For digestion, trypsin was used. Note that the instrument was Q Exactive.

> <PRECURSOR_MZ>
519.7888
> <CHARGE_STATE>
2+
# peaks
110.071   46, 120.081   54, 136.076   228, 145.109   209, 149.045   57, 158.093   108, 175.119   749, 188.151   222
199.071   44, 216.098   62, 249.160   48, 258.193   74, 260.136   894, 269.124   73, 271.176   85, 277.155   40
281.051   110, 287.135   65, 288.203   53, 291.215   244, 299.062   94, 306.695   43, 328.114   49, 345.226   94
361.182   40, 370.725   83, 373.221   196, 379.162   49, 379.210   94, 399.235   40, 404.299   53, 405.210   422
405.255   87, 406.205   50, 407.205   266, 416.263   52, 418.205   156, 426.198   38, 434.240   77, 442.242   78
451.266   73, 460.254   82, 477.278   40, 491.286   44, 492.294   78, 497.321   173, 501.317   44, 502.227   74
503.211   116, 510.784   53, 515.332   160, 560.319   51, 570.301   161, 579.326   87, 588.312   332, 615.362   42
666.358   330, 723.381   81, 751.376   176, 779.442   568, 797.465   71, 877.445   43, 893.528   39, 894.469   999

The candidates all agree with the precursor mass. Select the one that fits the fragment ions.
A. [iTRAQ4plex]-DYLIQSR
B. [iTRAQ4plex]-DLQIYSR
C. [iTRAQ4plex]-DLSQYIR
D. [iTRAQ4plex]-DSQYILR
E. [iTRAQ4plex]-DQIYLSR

C, peptide [iTRAQ4plex]-DLSQYIR.

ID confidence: very strong
Assigned peaks: Y immonium 136.076, tag ion 145.109, y1-NH3 158.093, y1 175.119, int(SQ) 216.098, int(YI-CO) 249.160, b1 260.136, y2-NH3 271.176, int(YI) 277.155, y2 288.203, a2 345.226, b2 373.221, int(SQY) 379.162, y3-NH3 434.240, b3-H2O 442.242, y3 451.266, b3 460.254, prec-H2O^2 510.784, a4 560.319, b4-H2O 570.301, y4 579.326, b4 588.312, y5 666.358, a5 723.381, b5 751.376, y6 779.442